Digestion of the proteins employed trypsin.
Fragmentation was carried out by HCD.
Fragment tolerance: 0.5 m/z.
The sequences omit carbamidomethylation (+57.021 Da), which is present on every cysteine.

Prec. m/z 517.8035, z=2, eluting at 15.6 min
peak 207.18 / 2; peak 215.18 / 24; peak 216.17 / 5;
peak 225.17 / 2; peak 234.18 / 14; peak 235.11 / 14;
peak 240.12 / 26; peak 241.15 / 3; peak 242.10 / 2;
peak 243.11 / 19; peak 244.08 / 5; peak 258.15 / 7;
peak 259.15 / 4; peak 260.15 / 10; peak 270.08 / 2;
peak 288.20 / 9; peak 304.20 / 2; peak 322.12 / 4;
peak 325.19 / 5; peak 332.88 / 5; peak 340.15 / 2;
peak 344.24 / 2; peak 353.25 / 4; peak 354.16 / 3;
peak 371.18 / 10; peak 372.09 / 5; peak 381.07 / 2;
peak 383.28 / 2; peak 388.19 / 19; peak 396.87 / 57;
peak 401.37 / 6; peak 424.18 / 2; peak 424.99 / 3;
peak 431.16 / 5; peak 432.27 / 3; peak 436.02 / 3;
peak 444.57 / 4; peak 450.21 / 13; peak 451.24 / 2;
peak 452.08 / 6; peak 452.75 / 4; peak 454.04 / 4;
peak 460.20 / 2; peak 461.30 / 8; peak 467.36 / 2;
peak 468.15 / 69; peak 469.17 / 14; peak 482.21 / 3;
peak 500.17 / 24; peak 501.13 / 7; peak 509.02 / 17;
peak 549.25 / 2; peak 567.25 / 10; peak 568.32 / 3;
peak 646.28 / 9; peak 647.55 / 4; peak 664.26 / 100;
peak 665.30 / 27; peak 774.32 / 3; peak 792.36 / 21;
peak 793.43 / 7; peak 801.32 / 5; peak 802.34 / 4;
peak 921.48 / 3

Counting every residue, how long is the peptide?
It has 9 residues.

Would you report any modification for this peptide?
No, none.

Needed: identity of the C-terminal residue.
K, lysine.

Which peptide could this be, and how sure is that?
LEKPVPHSK
ID confidence: secure, 99%

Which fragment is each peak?
* 234.18 = y2
* 468.15 = y4
* 664.26 = y6
* 792.36 = y7
* 396.87 = y7++
* 921.48 = y8
* 243.11 = b2
* 801.32 = b7
* 774.32 = y7-H2O
* 450.21 = b4-H2O
* 215.18 = a2
* 235.11 = y4++ or b4++
* 371.18 = b3 or y3
* 567.25 = y5 or b5
* 646.28 = b6-H2O or y6-H2O
* 509.02 = parent-H2O++
* 469.17 = y4 M+1
* 665.30 = y6 M+1
* 793.43 = y7 M+1

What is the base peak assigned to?
The ion at m/z 664.26 is y6, corresponding to the last 6 residues (PVPHSK), charge 1+.

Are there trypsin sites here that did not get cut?
Zero.

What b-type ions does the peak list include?
b2 and b7.